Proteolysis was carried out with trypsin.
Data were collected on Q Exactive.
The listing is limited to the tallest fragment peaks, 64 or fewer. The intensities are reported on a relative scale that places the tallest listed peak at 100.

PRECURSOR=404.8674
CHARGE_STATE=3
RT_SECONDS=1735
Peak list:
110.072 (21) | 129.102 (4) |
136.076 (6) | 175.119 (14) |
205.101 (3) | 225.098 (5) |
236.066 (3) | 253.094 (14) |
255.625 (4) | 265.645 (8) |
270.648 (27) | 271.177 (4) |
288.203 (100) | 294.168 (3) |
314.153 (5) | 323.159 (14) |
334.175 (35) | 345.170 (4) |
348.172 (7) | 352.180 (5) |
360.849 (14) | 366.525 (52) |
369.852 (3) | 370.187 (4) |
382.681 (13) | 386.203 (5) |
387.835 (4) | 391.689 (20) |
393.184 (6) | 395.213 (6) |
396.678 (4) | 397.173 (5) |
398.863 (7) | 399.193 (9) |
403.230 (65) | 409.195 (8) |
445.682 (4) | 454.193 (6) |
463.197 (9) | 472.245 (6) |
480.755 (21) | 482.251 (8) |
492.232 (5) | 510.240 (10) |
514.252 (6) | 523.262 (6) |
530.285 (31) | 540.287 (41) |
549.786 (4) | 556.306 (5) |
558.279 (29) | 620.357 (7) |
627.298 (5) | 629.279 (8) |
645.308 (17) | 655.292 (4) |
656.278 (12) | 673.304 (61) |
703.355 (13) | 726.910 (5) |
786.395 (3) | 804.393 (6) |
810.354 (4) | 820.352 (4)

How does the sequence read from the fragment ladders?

Precursor at m/z 404.8674 and 3+, hence neutral mass 1211.580 Da.

y series, reading in from the C-terminus, initial value water plus a proton (19.018):
y1 175.119: +156.101 = R
y2 288.203: +113.084 = L/I
y3 403.230: +115.027 = D
y4 540.287: +137.057 = H
y5 703.355: +163.068 = Y
y6 804.393: +101.038 = T
From the last y ion to the whole peptide (MH+): 408.19 = a gap that this step does not resolve

b series, reading in from the N-terminus, initial value a proton (1.007):
b2 253.094: +252.087 = tentatively D + H, order unknown
b3 409.195: +156.101 = R
b4 510.240: +101.045 = T
b5 673.304: +163.064 = Y

Sequence with mass gaps: <252.087>RTYHDLR. I and L are not distinguished.

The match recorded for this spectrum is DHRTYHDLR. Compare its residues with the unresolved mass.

DH weighs 252.086, for the gap of 252.087.
Total: 1211.580 Da calculated, 1211.580 Da from the precursor.

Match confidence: confident
Peak identities: 110.07: immonium H, 136.08: immonium Y, 175.12: y1+, 205.10: b3++, 225.10: a2+, 253.09: b2+, 255.63: b4++, 270.65: y4++, 271.18: y2-NH3+, 288.20: y2+, 294.17: HR internal, 352.18: y5++, 366.53: y8+++, 386.20: y3-NH3+, 395.21: HRT internal, 396.68: b6-H2O++, 397.17: b6-NH3++, 398.86: precursor-H2O+++, 399.19: precursor-NH3+++, 403.23: y3+, 409.20: b3+, 454.19: b7-H2O++, 463.20: b7++, 472.25: y7-NH3++, 480.76: y7++, 482.25: a4+, 492.23: b4-H2O+, 510.24: b4+, 523.26: y4-NH3+, 540.29: y4+, 558.28: HRTY internal, 645.31: a5+, 655.29: b5-H2O+, 656.28: b5-NH3+, 673.30: b5+, 703.36: y5+, 786.40: y6-H2O+, 804.39: y6+